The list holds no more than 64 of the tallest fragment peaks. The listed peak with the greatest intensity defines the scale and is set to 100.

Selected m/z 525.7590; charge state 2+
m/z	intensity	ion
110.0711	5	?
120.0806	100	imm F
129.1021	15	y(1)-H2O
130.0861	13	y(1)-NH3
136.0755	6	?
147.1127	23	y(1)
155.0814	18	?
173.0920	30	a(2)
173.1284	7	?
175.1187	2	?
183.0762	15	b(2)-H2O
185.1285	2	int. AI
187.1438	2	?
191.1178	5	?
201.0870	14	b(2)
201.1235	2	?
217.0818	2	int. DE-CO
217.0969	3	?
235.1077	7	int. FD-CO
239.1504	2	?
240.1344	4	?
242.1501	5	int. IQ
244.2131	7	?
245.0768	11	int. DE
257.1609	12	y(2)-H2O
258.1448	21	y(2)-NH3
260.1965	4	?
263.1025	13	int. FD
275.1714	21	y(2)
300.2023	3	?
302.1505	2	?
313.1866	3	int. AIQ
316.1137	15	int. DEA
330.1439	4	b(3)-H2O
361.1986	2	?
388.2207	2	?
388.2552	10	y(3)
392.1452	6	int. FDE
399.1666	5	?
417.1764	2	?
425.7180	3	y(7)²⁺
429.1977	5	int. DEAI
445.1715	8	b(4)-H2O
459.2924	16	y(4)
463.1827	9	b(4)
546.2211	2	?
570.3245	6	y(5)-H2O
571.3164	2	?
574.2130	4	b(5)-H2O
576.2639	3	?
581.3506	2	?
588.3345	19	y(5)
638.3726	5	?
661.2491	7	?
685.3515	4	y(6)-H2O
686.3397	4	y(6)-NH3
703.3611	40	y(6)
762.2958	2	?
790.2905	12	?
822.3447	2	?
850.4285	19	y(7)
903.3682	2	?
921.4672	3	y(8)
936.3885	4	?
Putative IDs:
1) EAFDEAIQK (99%)
Elemental formula: C46H71N11O17 | Monoisotopic mass: 1049.5029 Da | Precursor error: +0.5 ppm | Share of listed intensity explained: 79% | Source protein: 14-3-3 protein 2 (EHI_098280, P42649) | Position in protein: 196-204 | Organism: Entamoeba histolytica

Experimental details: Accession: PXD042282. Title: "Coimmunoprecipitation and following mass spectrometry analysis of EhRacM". The sample under study is from Entamoeba histolytica HM-1:IMSS. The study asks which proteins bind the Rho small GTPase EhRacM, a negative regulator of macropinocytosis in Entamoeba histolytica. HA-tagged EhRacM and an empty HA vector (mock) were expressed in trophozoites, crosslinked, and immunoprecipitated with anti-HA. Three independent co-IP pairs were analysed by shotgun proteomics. Experimental condition: strain: HM-1:IMSS; material: trophozoites; genotype: empty vector (pEhEx-HA mock); treatment: DSP crosslinking; medium: BIS medium; extract: anti-HA co-immunoprecipitation eluate. Digestion protease: trypsin. MS used: Orbitrap Fusion Lumos.